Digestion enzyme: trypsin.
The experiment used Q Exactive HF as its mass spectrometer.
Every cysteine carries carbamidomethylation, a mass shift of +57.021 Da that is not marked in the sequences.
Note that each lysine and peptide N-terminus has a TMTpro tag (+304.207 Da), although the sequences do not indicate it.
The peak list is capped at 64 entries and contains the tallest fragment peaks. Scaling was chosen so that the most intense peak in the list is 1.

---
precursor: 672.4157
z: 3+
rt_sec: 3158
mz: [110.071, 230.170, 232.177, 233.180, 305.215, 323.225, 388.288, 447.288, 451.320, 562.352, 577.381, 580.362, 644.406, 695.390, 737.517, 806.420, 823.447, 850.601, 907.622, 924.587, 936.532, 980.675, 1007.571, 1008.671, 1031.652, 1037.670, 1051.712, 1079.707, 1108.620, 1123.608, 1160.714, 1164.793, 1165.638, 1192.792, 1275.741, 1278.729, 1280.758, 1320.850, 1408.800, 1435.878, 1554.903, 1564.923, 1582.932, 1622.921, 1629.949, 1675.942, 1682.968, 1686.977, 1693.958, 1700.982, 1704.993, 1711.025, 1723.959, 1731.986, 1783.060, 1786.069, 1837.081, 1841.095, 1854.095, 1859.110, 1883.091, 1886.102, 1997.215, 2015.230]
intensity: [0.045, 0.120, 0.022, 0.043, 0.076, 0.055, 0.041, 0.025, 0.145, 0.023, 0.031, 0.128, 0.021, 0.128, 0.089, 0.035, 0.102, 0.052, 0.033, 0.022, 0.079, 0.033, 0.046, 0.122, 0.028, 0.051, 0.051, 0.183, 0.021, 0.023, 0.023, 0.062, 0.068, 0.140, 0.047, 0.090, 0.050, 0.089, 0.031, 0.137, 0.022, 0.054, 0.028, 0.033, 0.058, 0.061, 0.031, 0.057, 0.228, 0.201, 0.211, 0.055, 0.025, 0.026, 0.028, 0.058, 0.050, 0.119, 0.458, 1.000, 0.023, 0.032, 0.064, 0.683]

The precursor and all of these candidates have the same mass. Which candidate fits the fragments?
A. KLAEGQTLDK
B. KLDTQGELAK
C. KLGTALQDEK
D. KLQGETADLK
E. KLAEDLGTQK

C: KLGTALQDEK. How many b and y ions match? 6 for A, 6 for B, 18 for C, 6 for D and 6 for E.

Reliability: 99%
Ions assigned: {"451.320": "y1+", "580.362": "y2+", "695.390": "y3+", "823.447": "y4+", "936.532": "y5+", "1007.571": "y6+", "1108.620": "y7+", "1165.638": "y8+", "1278.729": "y9+", "737.517": "b1+", "850.601": "b2+", "907.622": "b3+", "1008.671": "b4+", "1079.707": "b5+", "1192.792": "b6+", "1320.850": "b7+", "1435.878": "b8+", "1564.923": "b9+", "562.352": "y2-H2O+", "806.420": "y4-NH3+", "980.675": "a4+", "1051.712": "a5+", "1164.793": "a6+", "2015.230": "p+", "305.215": "whole tag"}